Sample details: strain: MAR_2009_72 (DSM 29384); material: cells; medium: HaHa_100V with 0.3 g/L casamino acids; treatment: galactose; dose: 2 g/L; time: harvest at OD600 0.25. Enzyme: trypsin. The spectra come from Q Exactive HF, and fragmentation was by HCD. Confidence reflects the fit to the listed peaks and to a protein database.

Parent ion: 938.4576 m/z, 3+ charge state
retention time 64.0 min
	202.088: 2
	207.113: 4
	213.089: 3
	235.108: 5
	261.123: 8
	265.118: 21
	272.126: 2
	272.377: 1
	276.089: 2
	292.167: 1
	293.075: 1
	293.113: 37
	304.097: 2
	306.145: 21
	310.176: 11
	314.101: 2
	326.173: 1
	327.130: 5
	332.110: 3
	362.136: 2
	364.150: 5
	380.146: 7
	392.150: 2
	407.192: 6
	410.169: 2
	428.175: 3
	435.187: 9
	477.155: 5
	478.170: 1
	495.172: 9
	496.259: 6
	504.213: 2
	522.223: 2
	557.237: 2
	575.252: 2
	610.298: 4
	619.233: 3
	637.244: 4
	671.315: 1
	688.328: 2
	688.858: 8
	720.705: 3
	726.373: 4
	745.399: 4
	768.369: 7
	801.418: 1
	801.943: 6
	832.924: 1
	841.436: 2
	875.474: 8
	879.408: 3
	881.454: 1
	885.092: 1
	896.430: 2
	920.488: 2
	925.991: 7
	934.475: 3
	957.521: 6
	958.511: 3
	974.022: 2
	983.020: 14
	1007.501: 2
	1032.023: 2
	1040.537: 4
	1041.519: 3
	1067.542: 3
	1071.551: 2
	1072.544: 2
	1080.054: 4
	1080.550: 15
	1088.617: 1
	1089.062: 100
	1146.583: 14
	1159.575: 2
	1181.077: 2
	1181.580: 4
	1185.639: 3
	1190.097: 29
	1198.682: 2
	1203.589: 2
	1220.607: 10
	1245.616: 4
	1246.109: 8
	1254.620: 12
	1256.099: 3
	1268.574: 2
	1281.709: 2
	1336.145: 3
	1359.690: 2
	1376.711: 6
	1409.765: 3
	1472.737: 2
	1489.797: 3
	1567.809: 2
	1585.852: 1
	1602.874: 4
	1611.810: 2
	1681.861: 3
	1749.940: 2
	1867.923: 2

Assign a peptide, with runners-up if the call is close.
AAYESDPDNTFLIRPNLQGTNWYK [99%]

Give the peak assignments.
207.113,AY-28 internal
213.089,DP internal
235.108,AY internal
265.118,YE-28 internal
292.167,y2-18
293.113,YE internal
306.145,b3
310.176,y2
314.101,ESD-18 internal
327.130,PDN internal
332.110,ESD internal
362.136,YES-18 internal
364.150,AYE internal
380.146,YES internal
407.192,a4
428.175,PDNT internal
435.187,b4
495.172,YESD internal
496.259,y3
504.213,b5-18
522.223,b5
610.298,y4
619.233,b6-18
637.244,b6
688.328,PDNTFL internal
688.858,y11^2
745.399,y12^2
768.369,y6
801.943,y13^2
875.474,y14^2
879.408,y7-17
896.430,y7
925.991,y15^2
974.022,y16-18^2
983.020,y16^2
1032.023,y17-17^2
1040.537,y17^2
1080.054,y18-18^2
1080.550,y18-17^2
1089.062,y18^2
1146.583,y19^2
1159.575,b21^2
1181.077,y20-18^2
1181.580,y20-17^2
1190.097,y20^2
1203.589,y10-17
1220.607,y10
1245.616,y21-18^2
1246.109,y21-17^2
1254.620,y21^2
1336.145,y22^2
1359.690,y11-17
1376.711,y11
1489.797,y12
1585.852,y13-17
1602.874,y13
1749.940,y14